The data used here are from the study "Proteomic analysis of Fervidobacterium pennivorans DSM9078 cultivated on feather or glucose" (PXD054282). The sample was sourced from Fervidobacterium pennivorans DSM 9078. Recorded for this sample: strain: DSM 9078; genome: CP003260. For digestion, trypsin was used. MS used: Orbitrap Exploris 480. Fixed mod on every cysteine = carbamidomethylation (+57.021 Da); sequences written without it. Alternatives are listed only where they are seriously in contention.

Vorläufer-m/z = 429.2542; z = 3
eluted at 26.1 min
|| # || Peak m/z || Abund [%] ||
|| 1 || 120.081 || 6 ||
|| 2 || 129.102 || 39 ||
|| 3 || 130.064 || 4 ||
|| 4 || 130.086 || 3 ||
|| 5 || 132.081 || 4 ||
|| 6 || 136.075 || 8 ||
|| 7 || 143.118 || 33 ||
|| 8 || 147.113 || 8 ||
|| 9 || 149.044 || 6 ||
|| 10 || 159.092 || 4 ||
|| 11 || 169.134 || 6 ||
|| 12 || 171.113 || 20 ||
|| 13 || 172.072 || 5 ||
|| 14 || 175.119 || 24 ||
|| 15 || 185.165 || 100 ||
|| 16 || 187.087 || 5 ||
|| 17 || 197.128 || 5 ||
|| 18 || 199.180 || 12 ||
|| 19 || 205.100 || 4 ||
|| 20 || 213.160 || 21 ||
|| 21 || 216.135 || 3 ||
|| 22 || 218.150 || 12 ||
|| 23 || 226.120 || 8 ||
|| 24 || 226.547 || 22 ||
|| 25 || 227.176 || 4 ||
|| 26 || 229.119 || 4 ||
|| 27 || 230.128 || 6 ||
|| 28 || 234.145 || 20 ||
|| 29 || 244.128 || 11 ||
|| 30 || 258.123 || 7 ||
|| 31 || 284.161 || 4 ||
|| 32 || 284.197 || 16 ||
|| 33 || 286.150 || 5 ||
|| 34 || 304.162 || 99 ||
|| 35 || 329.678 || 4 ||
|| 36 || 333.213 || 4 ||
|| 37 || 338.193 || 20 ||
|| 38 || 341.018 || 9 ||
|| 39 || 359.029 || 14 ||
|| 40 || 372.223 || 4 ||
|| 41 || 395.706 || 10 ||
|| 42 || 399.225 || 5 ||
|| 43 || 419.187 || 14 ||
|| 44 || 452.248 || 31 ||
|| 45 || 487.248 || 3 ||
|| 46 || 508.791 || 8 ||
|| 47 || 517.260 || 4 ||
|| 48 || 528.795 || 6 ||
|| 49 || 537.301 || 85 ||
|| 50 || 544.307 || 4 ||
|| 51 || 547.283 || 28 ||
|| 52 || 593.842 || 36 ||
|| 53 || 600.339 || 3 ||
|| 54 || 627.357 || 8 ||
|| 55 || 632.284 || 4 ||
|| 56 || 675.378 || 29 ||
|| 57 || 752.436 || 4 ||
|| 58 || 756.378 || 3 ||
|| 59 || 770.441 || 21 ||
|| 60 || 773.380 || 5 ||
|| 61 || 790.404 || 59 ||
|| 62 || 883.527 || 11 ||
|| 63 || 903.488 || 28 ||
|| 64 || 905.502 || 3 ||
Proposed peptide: VLGLIDKKDER 99%
Elemental formula: C56H100N16O18
Precursor error: +0.5 ppm
Matched intensity: 72%
Bonds covered: 10 of 10
Source protein: Fibronectin type-III domain-containing protein (Ferpe_1845, H9UEF3)
Location: 138-148
Protein's organism: Fervidobacterium pennivorans
Order not shown by the fragments: none
Ions assigned:
ion	m/z
a2	185.165
y2	304.162
y9^2	537.301
y6	790.404
y10^2	593.842
LG-CO internal	143.118
y7^2	452.248
y5	675.378
y4	547.283
y7	903.488
y1	175.119
b2	213.160
LG internal	171.113
y5^2	338.193
LGL internal	284.197
y3	419.187
LI-CO internal	199.180
DK internal	244.128
y6^2	395.706
y8^2	508.791
y6-NH3	773.380
y2-H2O	286.150
GLID internal	399.225
ID internal	229.119
LI internal	227.176
DKK internal	372.223
y5-NH3^2	329.678
DKKD internal	487.248
DK-CO internal	216.135